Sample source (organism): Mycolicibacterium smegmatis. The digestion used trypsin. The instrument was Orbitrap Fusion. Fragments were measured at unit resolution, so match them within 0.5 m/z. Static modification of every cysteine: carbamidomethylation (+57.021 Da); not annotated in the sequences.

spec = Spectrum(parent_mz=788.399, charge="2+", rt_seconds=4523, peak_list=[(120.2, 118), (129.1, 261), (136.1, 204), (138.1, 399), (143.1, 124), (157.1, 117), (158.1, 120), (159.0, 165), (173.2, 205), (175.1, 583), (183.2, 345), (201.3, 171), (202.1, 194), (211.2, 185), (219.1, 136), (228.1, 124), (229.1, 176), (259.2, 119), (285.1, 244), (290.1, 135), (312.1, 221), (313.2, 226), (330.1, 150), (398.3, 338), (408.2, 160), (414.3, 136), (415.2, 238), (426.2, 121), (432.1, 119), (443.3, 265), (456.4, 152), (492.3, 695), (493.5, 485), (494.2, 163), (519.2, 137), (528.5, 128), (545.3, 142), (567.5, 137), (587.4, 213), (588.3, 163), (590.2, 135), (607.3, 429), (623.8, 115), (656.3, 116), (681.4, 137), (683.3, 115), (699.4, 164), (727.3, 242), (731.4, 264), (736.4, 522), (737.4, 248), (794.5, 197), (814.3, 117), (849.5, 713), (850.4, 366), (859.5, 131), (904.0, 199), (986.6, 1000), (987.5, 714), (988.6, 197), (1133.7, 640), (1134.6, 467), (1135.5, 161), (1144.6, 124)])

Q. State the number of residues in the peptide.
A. 14 amino acid residues.

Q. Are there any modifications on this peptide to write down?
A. No, none.

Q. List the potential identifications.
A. AGSNLFHIEDFVAR, 0.99

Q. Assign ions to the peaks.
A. [(120.2, "F immonium"), (129.1, "b2"), (157.1, "y1-H2O"), (175.1, "y1"), (228.1, "y2-H2O"), (312.1, "b4-H2O"), (313.2, "b4-NH3"), (330.1, "b4"), (415.2, "a5"), (426.2, "b5-NH3"), (443.3, "b5"), (492.3, "y4"), (567.5, "y9++"), (607.3, "y5"), (727.3, "b7"), (736.4, "y6"), (737.4, "y6 M+1"), (849.5, "y7"), (850.4, "y7 M+1"), (986.6, "y8"), (987.5, "y8 M+1"), (1133.7, "y9"), (1134.6, "y9 M+1")]